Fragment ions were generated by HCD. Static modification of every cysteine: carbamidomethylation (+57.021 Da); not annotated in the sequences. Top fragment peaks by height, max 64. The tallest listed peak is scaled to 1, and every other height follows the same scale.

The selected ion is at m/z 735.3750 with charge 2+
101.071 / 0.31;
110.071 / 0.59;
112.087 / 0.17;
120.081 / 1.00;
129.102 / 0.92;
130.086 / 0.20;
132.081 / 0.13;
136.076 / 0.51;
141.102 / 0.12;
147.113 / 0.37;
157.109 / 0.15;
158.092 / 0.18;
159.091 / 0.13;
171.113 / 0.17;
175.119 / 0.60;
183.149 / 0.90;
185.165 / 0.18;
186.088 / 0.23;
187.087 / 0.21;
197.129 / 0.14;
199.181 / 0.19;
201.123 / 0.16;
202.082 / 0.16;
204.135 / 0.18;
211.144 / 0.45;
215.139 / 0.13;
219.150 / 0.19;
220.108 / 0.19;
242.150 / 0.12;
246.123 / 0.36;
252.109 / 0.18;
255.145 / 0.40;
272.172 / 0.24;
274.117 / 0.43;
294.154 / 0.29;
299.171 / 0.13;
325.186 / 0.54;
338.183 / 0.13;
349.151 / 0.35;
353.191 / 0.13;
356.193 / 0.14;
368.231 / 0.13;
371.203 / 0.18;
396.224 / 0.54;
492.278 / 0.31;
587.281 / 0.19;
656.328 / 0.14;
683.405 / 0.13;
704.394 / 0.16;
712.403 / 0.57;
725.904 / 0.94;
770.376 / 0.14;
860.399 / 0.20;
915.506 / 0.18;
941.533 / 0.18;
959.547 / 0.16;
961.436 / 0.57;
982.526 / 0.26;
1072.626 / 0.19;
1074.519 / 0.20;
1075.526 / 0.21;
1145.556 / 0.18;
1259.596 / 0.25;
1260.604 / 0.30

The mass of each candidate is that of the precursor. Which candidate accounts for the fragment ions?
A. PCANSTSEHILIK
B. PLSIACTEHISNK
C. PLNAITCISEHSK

C
Number of matched b and y ions: 1 for A, 3 for B and 12 for C.

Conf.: very high, 99%
What each peak is: imm(H) (110.071), y1-18 (129.102), y1-17 (130.086), y1 (147.113), a2 (183.149), b2 (211.144), internal-LNA (299.171), b3 (325.186), y3-18 (353.191), a4 (368.231), y3 (371.203), b4 (396.224), b5-17 (492.278), y5 (587.281), b7 (770.376), y7 (860.399), y8 (961.436), y9 (1074.519), y9+i (1075.526), y10 (1145.556), y11 (1259.596), y11+i (1260.604)